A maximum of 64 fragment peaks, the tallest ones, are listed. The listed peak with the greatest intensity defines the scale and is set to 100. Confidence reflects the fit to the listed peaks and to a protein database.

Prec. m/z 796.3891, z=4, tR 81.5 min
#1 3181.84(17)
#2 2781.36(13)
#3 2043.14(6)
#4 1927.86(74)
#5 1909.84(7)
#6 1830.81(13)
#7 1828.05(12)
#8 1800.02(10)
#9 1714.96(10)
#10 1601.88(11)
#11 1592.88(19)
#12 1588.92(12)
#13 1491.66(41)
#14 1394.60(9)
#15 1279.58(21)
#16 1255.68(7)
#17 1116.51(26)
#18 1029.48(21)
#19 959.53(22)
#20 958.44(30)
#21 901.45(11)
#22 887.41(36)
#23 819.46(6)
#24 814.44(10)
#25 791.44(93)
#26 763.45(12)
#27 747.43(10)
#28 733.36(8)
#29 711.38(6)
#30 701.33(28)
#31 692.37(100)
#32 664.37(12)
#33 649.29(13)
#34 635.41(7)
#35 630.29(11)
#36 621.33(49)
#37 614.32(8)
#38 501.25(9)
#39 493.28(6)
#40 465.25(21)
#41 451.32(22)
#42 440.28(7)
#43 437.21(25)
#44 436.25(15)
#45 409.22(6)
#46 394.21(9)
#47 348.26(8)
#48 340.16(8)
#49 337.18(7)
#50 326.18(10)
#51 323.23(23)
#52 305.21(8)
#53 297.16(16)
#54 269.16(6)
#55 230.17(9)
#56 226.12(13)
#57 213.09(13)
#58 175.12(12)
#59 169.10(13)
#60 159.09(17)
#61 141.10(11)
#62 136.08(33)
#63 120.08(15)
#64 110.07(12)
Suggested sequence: (tmtpro)-MGQAVPAPAGAPPGGQPDYSAAWAEYYR
Reliability: firm
Other candidates: none found
Elemental formula: C138[13C]7H209N35[15N]2O42S
Error: +0.7 ppm
Intensity explained: 73%
From protein: Far upstream element-binding protein 1 (Fubp1, Q32PX7)
Species: Rattus norvegicus
Order not fixed by the main ion series: P6-A7, P8-A11, P13-Q16
Peak annotations: 175.12 (y1 +R), 501.25 (y3 +YY), 630.29 (y4 +E), 701.33 (y5 +A), 887.41 (y6 +W), 958.44 (y7 +A), 1029.48 (y8 +A), 1116.51 (y9 +S), 1279.58 (y10 +Y), 1394.60 (y11 +D), 1491.66 (y12 +P), 1830.81 (y16), 1927.86 (y17 +P), 436.25 (b1 +(tmtpro)-M), 493.28 (b2 +G), 621.33 (b3 +Q), 692.37 (b4 +A), 791.44 (b5 +V), 959.53 (b7 +PA), 1255.68 (b11), 1909.84 (y17-H2O), 664.37 (a4), 763.45 (a5), 141.10 (PA-CO internal), 169.10 (PA internal), 213.09 (PD internal), 226.12 (QP internal), 297.16 (APAG internal), 340.16 (PGGQ internal), 394.21 (PAPAG internal), 437.21 (PPGGQ internal), 465.25 (PAPAGA internal), 136.08 (Y immonium), 159.09 (W immonium), 305.21 (cleaved tag)

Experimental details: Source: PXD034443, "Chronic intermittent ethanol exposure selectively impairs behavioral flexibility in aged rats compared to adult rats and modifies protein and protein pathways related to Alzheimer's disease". This one is from Rattus norvegicus. Conditions of this sample: material: hippocampus; time: young adult (8 weeks old at start); tmt mix: ethanol gavage and water gavage rats; fraction: 24. The protein sample was treated with trypsin for digestion. These spectra were measured on Q Exactive HF.